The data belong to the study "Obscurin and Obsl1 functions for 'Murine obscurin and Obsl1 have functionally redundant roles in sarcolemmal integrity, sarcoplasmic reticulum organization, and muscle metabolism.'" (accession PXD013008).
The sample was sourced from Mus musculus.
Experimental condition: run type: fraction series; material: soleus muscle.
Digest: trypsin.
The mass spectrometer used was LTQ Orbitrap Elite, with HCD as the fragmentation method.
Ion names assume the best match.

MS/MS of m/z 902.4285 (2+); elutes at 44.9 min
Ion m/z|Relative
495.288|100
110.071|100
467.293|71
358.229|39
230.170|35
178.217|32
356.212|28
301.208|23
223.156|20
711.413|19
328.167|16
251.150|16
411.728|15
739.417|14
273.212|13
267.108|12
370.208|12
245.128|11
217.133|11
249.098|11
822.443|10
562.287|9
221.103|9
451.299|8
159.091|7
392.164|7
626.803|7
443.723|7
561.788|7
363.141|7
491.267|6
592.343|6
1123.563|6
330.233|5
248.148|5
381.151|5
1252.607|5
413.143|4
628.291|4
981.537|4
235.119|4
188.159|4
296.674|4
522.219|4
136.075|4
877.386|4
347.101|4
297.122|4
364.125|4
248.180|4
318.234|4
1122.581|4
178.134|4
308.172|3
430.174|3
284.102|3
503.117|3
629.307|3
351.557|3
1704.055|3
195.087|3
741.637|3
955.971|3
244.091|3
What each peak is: 301.208 [b1], 358.229 [b2], 495.288 [b3], 592.343 [b4], 739.417 [b5], 443.723 [b6^2+], 822.443 [b6-64], 273.212 [a1], 330.233 [a2], 467.293 [a3], 711.413 [a5], 195.087 [int GH], 217.133 [int PF-28], 223.156 [int HL-28], 235.119 [int HP], 244.091 [int NE], 245.128 [int PF], 249.098 [int EH-18], 251.150 [int HL], 267.108 [int EH], 308.172 [int HLG], 363.141 [int NEH-18], 381.151 [int NEH], 392.164 [int PFM[Oxidation]], 430.174 [int WNE], 110.071 [imm(H)], 136.075 [imm(Y)], 159.091 [imm(W)], 230.170 [tag ion]
Best match: [TMT6plex]-AGHPFM[Oxidation]WNEHLGY
Probability correct: 90%
Modifications: a TMT 6/10/11-plex tag on the N-terminus and oxidation on M6
Calculated monoisotopic mass: 1802.8402 Da
Precursor error: +1.3 ppm
Explained intensity: 70%
Bond coverage: 6 of 12
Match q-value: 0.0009
Order taken from the database: W7-Y13